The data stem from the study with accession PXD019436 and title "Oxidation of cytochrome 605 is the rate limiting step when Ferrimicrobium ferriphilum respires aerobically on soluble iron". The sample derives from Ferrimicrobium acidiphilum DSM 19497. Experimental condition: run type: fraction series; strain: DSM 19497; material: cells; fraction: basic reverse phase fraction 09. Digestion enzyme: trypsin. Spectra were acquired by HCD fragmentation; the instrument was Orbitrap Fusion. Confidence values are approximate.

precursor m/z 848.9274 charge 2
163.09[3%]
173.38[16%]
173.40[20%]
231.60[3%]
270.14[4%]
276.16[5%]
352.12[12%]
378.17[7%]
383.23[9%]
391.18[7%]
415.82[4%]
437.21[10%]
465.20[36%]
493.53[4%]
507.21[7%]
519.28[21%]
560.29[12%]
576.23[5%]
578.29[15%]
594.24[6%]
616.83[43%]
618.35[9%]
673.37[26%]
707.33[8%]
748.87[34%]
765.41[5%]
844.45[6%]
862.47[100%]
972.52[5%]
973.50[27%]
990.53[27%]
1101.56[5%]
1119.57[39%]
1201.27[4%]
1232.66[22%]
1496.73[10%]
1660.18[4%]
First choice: SIC(triox)LLEQPFVKDEK, very likely
PTMs: trioxidation on C3
Explained intensity: 84%
Backbone bonds with an ion: 10 of 13
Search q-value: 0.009
From protein: Elongation factor Ts (tsf, A0A0D8FVW0)
Position in protein: 230-243
Protein's organism: Ferrimicrobium acidiphilum
Measured neutral mass: 1695.840 Da
Stretches of unproven order: S1-I2, P8-F9, E13-K14
Fragment assignments:
276.16,y2
352.12,b3
378.17,int. IC(triox)L
391.18,y3
437.21,a4
465.20,b4
507.21,int. C(triox)LLE
519.28,y4
560.29,y9^2
578.29,b5
616.83,y10^2
618.35,y5
673.37,y11^2
707.33,b6
748.87,y12^2
862.47,y7
972.52,y8-H2O
973.50,y8-NH3
990.53,y8
1101.56,y9-H2O
1119.57,y9
1232.66,y10
1496.73,y12